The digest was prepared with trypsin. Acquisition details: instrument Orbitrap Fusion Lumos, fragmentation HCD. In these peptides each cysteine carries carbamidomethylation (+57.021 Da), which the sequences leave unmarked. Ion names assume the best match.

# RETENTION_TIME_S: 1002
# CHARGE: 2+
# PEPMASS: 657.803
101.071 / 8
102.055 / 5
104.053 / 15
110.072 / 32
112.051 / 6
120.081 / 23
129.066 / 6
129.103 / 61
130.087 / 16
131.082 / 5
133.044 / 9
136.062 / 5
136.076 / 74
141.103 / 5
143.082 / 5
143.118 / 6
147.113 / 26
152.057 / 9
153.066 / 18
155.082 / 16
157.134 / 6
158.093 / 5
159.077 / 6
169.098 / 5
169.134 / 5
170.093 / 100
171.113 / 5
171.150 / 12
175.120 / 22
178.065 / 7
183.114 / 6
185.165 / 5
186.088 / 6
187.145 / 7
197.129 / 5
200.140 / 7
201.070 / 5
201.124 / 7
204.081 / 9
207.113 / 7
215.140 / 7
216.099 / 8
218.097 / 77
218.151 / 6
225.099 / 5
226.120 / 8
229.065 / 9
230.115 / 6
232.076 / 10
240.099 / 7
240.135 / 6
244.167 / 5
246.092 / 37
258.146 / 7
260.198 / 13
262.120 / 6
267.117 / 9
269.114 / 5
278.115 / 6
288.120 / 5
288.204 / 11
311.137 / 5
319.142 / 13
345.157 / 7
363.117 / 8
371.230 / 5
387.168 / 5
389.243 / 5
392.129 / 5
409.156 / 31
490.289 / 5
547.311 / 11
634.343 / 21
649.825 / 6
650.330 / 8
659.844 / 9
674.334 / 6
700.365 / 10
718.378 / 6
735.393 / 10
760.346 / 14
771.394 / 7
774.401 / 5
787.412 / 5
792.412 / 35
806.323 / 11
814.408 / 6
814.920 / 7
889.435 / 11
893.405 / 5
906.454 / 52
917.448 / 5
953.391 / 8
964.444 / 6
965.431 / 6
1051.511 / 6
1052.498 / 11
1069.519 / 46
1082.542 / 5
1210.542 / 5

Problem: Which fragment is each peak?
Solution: 147.11 y1, 260.20 y2, 389.24 y3, 490.29 y4, 547.31 y5, 634.34 y6, 735.39 y7, 792.41 y8, 906.45 y9, 1069.52 y10, 246.09 b2, 409.16 b3, 129.10 y1-H2O, 130.09 y1-NH3, 371.23 y3-H2O, 774.40 y8-H2O, 889.44 y9-NH3, 1051.51 y10-H2O, 1052.50 y10-NH3, 229.07 b2-NH3, 392.13 b3-NH3, 218.10 a2, 131.08 int. GT-CO, 159.08 int. GT, 278.12 int. YN, 288.12 int. GTE, 102.06 imm E, 104.05 imm M, 136.08 imm Y

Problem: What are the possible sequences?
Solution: NMYNGTSGTELK (confidence 0.99)

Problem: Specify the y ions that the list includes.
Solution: y1, y2, y3, y4, y5, y6, y7, y8, y9 and y10.

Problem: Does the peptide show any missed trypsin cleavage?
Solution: There are none.

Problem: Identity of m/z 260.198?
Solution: The m/z 260.198 peak is y2, meaning the last 2 residues (LK), charge 1+.